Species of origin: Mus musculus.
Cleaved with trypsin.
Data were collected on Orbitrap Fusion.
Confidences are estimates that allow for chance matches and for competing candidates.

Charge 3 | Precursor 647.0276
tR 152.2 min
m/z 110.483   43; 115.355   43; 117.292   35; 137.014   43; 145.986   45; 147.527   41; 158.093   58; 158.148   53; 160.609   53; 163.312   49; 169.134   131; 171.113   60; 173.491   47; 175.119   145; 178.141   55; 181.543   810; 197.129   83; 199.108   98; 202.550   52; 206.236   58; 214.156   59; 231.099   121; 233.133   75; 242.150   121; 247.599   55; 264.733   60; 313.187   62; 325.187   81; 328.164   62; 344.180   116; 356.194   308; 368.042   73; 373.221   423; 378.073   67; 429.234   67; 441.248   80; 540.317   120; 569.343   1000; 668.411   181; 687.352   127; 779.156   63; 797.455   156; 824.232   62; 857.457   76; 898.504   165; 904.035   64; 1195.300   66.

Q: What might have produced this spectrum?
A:
1) LQQAVM[+15.9949]LGALTEVPVPTR (99%)

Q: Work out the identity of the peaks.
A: 175.119 y1; 373.221 y3; 569.343 y5; 668.411 y6; 797.455 y7; 898.504 y8; 242.150 b2; 441.248 b4; 540.317 b5; 687.352 b6; 857.457 b8; 158.093 y1-NH3; 356.194 y3-NH3; 214.156 a2; 169.134 int. VP-CO; 171.113 int. AV; 197.129 int. VP; 199.108 int. PT; 231.099 int. TE; 328.164 int. QQA; 344.180 int. LTE

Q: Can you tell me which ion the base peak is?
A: The ion observed at m/z 569.343 is y5. It represents the last 5 residues (PVPTR), charge 1+.

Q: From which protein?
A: Electrogenic sodium bicarbonate cotransporter 1 (Slc4a4, O88343), residues 305 to 322.

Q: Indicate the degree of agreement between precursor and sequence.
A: The deviation from the calculated m/z of 647.0276 is +0.1 ppm.